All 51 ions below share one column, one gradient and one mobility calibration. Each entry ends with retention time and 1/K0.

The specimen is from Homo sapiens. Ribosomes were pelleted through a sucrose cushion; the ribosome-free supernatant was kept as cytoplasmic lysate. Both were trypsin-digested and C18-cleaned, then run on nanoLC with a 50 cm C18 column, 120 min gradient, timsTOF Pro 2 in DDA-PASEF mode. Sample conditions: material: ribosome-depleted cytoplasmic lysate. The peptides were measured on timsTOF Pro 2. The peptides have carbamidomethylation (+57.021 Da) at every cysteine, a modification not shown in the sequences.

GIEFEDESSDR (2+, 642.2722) RT 37.0 min; 1/K0 = 0.916
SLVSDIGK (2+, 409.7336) RT 39.2 min; 1/K0 = 0.754
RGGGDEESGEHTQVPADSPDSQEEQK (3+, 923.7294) RT 17.2 min; 1/K0 = 0.942
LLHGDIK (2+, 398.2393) RT 16.9 min; 1/K0 = 0.797
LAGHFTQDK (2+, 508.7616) RT 13.8 min; 1/K0 = 0.832
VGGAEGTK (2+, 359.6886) RT 5.9 min; 1/K0 = 0.707
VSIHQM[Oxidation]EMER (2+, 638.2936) RT 18.9 min; 1/K0 = 0.933
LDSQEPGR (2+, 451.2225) RT 11.0 min; 1/K0 = 0.739
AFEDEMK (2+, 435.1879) RT 26.1 min; 1/K0 = 0.782
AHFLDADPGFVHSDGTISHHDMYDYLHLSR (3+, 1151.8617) RT 74.9 min; 1/K0 = 1.160
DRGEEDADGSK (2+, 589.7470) RT 4.9 min; 1/K0 = 0.837
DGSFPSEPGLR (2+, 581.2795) RT 50.4 min; 1/K0 = 0.860
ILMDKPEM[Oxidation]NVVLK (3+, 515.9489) RT 52.5 min; 1/K0 = 0.746
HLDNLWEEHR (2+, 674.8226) RT 35.5 min; 1/K0 = 0.955
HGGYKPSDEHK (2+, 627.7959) RT 6.4 min; 1/K0 = 0.893
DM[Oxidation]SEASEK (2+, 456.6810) RT 4.3 min; 1/K0 = 0.786
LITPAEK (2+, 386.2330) RT 23.1 min; 1/K0 = 0.745
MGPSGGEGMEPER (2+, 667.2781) RT 27.4 min; 1/K0 = 0.931
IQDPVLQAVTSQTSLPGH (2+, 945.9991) RT 83.0 min; 1/K0 = 1.133
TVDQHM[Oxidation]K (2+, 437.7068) RT 0.6 min; 1/K0 = 0.778
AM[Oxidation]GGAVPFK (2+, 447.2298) RT 30.6 min; 1/K0 = 0.756
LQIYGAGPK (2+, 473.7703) RT 40.8 min; 1/K0 = 0.798
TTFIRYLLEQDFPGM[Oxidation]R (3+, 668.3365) RT 102.0 min; 1/K0 = 0.896
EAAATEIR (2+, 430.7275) RT 16.0 min; 1/K0 = 0.765
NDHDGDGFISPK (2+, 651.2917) RT 27.3 min; 1/K0 = 0.953
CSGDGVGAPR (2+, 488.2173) RT 12.7 min; 1/K0 = 0.807
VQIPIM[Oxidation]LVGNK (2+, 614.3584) RT 76.2 min; 1/K0 = 0.892
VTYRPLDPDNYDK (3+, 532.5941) RT 44.7 min; 1/K0 = 0.782
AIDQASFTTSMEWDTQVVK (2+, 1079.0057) RT 84.4 min; 1/K0 = 1.205
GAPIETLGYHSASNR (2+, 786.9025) RT 38.7 min; 1/K0 = 1.066
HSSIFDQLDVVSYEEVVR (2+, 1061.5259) RT 94.0 min; 1/K0 = 1.187
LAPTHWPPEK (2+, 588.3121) RT 36.3 min; 1/K0 = 0.909
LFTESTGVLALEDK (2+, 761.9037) RT 77.7 min; 1/K0 = 1.036
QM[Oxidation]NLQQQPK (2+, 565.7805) RT 11.5 min; 1/K0 = 0.896
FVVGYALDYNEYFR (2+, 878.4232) RT 96.3 min; 1/K0 = 1.098
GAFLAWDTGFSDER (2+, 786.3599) RT 86.5 min; 1/K0 = 1.033
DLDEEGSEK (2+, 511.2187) RT 12.7 min; 1/K0 = 0.816
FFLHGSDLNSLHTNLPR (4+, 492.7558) RT 68.2 min; 1/K0 = 0.816
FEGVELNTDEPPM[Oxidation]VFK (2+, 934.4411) RT 80.5 min; 1/K0 = 1.099
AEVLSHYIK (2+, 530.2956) RT 37.6 min; 1/K0 = 0.873
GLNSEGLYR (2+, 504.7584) RT 34.8 min; 1/K0 = 0.832
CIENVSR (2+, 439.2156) RT 15.5 min; 1/K0 = 0.780
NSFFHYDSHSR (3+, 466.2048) RT 29.0 min; 1/K0 = 0.748
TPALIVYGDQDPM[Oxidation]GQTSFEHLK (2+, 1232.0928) RT 71.8 min; 1/K0 = 1.317
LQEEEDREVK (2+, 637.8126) RT 11.6 min; 1/K0 = 0.926
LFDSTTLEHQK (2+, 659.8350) RT 38.6 min; 1/K0 = 0.987
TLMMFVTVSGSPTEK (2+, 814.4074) RT 84.3 min; 1/K0 = 1.058
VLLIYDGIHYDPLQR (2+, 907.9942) RT 87.5 min; 1/K0 = 1.174
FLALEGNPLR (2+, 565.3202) RT 74.0 min; 1/K0 = 0.858
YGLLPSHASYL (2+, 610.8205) RT 74.8 min; 1/K0 = 0.925
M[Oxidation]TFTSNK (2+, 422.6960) RT 10.8 min; 1/K0 = 0.749